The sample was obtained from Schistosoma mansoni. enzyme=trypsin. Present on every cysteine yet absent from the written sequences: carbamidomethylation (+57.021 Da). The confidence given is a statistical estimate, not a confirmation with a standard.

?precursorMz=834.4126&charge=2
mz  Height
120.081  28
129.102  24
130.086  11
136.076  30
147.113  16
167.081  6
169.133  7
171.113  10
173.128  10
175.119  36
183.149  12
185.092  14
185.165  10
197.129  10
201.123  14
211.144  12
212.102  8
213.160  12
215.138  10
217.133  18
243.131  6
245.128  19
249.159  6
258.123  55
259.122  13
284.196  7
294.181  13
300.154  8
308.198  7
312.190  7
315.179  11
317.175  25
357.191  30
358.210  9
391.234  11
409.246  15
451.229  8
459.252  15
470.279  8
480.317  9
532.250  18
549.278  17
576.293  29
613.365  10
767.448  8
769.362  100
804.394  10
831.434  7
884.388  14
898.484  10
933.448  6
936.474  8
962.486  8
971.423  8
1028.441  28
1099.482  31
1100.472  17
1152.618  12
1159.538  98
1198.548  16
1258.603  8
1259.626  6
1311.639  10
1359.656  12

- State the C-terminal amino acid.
  R = arginine.

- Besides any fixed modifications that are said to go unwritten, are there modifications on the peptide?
  Yes. On the peptide: deamidation on N9.

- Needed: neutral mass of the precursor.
  1666.811 Da = 2 × (m/z − 1.00728).

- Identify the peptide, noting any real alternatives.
  WAVLVAGSN(+0.98)GYPNYR 99%

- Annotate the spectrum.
  769.362 = y6; 258.123 = b2; 175.119 = y1; 1099.482 = y10; 357.191 = b3; 136.076 = imm. Y; 1028.441 = y9; 532.250 = y4-NH3; 549.278 = y4; 1198.548 = y11; 884.388 = y7; 1311.639 = y12; 971.423 = y8; 470.279 = b4; 284.196 = int(AVL)

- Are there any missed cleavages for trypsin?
  Zero.

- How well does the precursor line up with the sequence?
  With a calculated m/z of 834.4125, the error comes to +0.2 ppm.

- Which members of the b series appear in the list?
  b2, b3 and b4.

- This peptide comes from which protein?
  Hemoglobinase (P09841), residues 38 to 52 (shared; other genes: 1).